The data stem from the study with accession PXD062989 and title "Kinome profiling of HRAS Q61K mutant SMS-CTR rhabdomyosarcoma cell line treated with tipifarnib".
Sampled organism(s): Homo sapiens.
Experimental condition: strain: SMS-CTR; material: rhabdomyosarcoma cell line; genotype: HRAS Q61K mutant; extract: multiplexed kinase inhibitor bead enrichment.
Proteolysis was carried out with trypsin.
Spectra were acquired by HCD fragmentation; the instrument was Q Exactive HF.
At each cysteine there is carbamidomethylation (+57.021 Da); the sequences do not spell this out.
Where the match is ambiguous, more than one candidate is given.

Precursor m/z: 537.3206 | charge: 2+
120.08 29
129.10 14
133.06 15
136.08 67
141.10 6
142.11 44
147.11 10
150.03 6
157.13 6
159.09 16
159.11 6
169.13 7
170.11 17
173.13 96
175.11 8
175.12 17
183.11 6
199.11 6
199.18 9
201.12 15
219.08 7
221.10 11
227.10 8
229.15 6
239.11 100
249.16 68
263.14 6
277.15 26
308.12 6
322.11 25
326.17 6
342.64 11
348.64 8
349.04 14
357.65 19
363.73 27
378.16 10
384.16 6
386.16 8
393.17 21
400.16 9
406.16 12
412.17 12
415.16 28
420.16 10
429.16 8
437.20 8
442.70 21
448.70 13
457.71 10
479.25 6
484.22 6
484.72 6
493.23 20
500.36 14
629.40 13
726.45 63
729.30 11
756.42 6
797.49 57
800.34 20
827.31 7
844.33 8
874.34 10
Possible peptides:
1. YIAPEVLLR: 0.80
2. YIAPEVILR: 0.20
Fragment annotation (best match):
m/z 136.08: imm Y
m/z 175.12: y1
m/z 249.16: a2
m/z 277.15: b2
m/z 326.17: int. PEV
m/z 363.73: y6^2
m/z 500.36: y4
m/z 629.40: y5
m/z 726.45: y6
m/z 797.49: y7